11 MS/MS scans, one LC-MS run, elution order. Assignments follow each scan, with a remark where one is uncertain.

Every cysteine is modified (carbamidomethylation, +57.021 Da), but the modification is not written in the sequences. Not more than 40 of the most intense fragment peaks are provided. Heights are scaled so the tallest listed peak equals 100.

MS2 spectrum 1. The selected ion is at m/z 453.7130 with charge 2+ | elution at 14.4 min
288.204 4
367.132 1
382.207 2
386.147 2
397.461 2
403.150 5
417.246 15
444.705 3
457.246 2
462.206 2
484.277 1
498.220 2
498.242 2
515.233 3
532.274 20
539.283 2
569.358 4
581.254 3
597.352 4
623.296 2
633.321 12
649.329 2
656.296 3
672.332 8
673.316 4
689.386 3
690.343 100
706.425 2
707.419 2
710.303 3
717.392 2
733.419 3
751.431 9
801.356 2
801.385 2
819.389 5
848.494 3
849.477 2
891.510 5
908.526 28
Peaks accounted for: 690.343 is y6, 532.274 is y4, 417.246 is y3, 633.321 is y5, 672.332 is y6-H2O, 819.389 is y7, 403.150 is EGTD internal, 288.204 is y2, 673.316 is y6-NH3, 444.705 is p-H2O^2+
Suggested sequence: SEGTDEIR, almost certain, 99%
Modifications: none
Formula: C35H59N11O17
Precursor error: +2.7 ppm
Matched intensity: 63%

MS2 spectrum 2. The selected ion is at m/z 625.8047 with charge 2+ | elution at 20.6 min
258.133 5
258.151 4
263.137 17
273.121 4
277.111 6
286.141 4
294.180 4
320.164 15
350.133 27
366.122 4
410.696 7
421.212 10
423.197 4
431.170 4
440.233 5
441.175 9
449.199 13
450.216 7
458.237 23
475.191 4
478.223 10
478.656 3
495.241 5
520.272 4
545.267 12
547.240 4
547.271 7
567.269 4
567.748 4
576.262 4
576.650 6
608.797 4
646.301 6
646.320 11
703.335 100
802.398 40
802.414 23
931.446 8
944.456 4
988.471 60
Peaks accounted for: 703.335 is y7, 988.471 is y10, 802.398 is y8, 350.133 is YGE internal, 458.237 is y4, 263.137 is b2, 320.164 is b3, 449.199 is b4, 545.267 is y5, 646.320 is y6, 931.446 is y9, 440.233 is y4-H2O, 567.269 is y11-H2O^2+, 567.748 is y11-NH3^2+, 576.262 is y11^2+, 286.141 is GEV internal, 273.121 is y2-NH3
Suggested sequence: VYGEVGTSPADR, almost certain, 99%
Modifications: none
Formula: C53H83N15O20
Precursor error: +0.8 ppm
Matched intensity: 71%

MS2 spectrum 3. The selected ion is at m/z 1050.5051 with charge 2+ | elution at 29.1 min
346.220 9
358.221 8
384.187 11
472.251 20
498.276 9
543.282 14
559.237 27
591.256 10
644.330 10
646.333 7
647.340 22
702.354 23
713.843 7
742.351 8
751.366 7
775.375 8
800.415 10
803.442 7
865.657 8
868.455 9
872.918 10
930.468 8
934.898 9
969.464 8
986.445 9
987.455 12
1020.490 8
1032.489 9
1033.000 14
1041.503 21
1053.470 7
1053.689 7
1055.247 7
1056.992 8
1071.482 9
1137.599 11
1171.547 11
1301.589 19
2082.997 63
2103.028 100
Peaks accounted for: 1041.503 is p-H2O^2+, 543.282 is b5, 1171.547 is y10, 644.330 is b6, 800.415 is b8, 986.445 is y18^2+, 969.464 is y8, 775.375 is y6, 646.333 is y5, 1053.470 is y9-NH3
Suggested sequence: KIDDATGVETTGHEWDGIR, highly likely, 90%
Modifications: none
Formula: C89H138N26O33
Precursor error: +1.8 ppm
Matched intensity: 18%

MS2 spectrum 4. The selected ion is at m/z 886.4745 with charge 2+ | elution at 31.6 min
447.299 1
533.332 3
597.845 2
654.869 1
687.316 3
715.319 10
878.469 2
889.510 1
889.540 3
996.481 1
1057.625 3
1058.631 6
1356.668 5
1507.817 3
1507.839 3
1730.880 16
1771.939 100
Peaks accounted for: 1771.939 is p, 715.319 is b7, 1057.625 is y11, 1507.817 is y16, 533.332 is y5, 889.540 is y9, 597.845 is y12^2+, 654.869 is y14^2+, 996.481 is b10
Suggested sequence: TYAQGGHPALSGVSLSVK, highly likely, 90%
Modifications: none
Formula: C78H126N22O25
Precursor error: +4.5 ppm
Matched intensity: 77%

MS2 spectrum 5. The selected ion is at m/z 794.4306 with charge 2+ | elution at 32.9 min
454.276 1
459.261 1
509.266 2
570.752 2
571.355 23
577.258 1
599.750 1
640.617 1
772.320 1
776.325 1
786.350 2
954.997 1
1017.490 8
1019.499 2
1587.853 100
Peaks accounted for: 1587.853 is p, 571.355 is y5, 1017.490 is b9
Suggested sequence: RIVFAEGEDPSVIR, about even, 60%

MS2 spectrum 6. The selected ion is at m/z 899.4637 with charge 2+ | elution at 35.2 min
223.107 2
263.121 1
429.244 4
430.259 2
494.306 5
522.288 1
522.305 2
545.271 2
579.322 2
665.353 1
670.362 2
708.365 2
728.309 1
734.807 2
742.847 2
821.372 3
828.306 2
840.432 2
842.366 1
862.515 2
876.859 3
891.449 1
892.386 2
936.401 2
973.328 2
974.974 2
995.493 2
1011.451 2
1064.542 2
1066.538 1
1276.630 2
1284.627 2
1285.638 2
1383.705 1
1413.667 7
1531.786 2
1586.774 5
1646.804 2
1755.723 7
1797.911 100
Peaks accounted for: 1797.911 is p, 1413.667 is y13, 494.306 is a5, 821.372 is y7, 936.401 is y8, 579.322 is b6, 545.271 is y5, 862.515 is b9, 522.305 is b5, 742.847 is y14^2+, 1276.630 is y12
Suggested sequence: LVTAHGGLIDFESEPGR, highly likely, 90%
Modifications: none
Formula: C79H124N22O26
Precursor error: +4.0 ppm
Matched intensity: 68%

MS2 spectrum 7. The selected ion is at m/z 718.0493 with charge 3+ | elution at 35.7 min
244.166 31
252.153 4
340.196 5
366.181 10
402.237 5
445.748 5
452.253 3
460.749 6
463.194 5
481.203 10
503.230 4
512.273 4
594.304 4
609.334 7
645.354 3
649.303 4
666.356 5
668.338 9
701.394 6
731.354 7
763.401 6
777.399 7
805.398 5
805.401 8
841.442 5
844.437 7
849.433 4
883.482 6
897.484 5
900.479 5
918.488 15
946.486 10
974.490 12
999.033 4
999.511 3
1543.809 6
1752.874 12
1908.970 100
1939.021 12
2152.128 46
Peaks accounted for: 1908.970 is b17, 2152.128 is p, 244.166 is y2, 918.488 is b9, 1939.021 is y16, 974.490 is y8, 481.203 is DHLD internal, 946.486 is b17-NH3^2+, 366.181 is DHI internal, 668.338 is b7, 777.399 is a8, 609.334 is y5, 763.401 is b14-H2O^2+, 1543.809 is b14, 900.479 is b9-H2O, 805.398 is b8, 897.484 is b16^2+
Suggested sequence: GVGPNKDHIFLHLDHLDPK, highly likely, 90%
Modifications: none
Formula: C98H150N28O27
Precursor error: +1.6 ppm
Matched intensity: 71%

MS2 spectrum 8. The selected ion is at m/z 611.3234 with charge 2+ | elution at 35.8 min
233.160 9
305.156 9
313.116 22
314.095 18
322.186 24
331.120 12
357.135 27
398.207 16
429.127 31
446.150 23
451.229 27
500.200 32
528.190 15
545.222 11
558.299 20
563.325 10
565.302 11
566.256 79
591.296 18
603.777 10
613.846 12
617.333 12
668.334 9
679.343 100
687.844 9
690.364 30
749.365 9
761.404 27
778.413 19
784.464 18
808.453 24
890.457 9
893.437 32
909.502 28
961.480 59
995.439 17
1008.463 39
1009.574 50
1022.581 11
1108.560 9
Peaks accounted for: 961.480 is y9, 690.364 is y6, 761.404 is y7, 591.296 is y5, 1108.560 is y10
Suggested sequence: LFAEAVESIDK, almost certain, 99%
Modifications: none
Formula: C55H88N12O19
Precursor error: +2.8 ppm
Matched intensity: 15%
Apparently also in the isolation window: TNDDVLDEFR, 2+, precursor 612.28. Ions: 322.186 is y2, 446.150 is b4, 451.229 is y3, 545.222 is b5, 566.256 is y4, 679.343 is y5, 778.413 is y6, 893.437 is y7, 1008.463 is y8

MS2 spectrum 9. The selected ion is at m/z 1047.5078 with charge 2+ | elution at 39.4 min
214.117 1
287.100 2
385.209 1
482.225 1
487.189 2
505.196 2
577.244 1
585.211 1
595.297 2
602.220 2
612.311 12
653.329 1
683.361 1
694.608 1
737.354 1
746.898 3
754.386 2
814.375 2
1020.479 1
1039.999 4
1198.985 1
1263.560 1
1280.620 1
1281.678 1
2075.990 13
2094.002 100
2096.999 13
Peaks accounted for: 2094.002 is p, 612.311 is y6, 746.898 is y14^2+, 754.386 is y8, 487.189 is b4, 602.220 is b5, 814.375 is b7, 1020.479 is y10, 1280.620 is y12, 737.354 is y8-NH3, 683.361 is y7
Suggested sequence: EWNGDLVFLHEAAPGPADR, highly likely, 90%
Modifications: none
Formula: C94H136N26O29
Precursor error: +2.1 ppm
Matched intensity: 73%

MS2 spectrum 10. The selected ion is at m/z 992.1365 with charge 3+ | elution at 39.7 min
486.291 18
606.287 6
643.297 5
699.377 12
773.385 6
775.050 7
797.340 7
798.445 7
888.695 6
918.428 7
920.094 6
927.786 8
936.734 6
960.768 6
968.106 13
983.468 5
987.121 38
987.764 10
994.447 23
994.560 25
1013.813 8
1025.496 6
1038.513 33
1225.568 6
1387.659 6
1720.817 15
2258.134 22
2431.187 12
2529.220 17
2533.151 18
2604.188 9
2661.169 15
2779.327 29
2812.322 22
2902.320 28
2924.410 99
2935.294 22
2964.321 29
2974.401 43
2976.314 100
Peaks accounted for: 2974.401 is p, 1038.513 is y10, 2533.151 is y23, 486.291 is y4, 1720.817 is b16, 2661.169 is y25, 2604.188 is y24, 918.428 is b17^2+, 773.385 is b8-H2O, 1225.568 is b12-H2O, 1387.659 is y26^2+
Suggested sequence: VTIGASDFSLDHYSLNDTPDGAPDPELK, highly likely, 90%
Modifications: none
Formula: C130H196N32O48
Precursor error: -0.1 ppm
Matched intensity: 23%

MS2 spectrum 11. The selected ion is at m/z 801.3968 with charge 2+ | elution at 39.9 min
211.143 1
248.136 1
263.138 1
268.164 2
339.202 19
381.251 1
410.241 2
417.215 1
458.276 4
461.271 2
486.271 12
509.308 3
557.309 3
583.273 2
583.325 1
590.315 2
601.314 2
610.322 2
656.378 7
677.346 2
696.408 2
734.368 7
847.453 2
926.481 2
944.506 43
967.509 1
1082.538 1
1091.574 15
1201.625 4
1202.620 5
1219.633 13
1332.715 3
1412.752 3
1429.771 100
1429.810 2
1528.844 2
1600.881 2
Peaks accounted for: 583.273 is y5, 967.509 is y9, 1082.538 is y10, 263.138 is b2
Suggested sequence: VYAWDGTLIGEYSK, highly likely, 90%
Modifications: none
Formula: C75H108N16O23
Precursor error: +1.1 ppm
Matched intensity: 2%
Apparently also in the isolation window: AVPIQFPIGSESNLK, 2+, precursor 800.44. Ions: 268.164 is b3, 381.251 is b4, 461.271 is y4, 509.308 is b5, 590.315 is y5, 656.378 is b6, 677.346 is y6, 734.368 is y7, 847.453 is y8, 944.506 is y9, 1091.574 is y10, 1219.633 is y11, 1332.715 is y12, 1429.771 is y13, 1528.844 is y14

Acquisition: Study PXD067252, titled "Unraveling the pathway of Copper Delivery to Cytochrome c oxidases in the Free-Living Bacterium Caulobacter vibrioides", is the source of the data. The sample under study is from Caulobacter vibrioides NA1000. The study examines how Caulobacter vibrioides delivers copper to its aa3-type and cbb3-type cytochrome c oxidases, including the roles of the FixI ATPase, the PccA chaperone, CtaG and the outer membrane receptor TccA. Label-free proteomics compared whole-cell proteomes of wild type and Cu-trafficking or oxidase mutants, and of cells grown aerobically or microaerobically in PYE medium. Experimental condition: strain: NA1000; material: whole cells. For digestion, trypsin was used. The mass spectrometer was timsTOF Pro.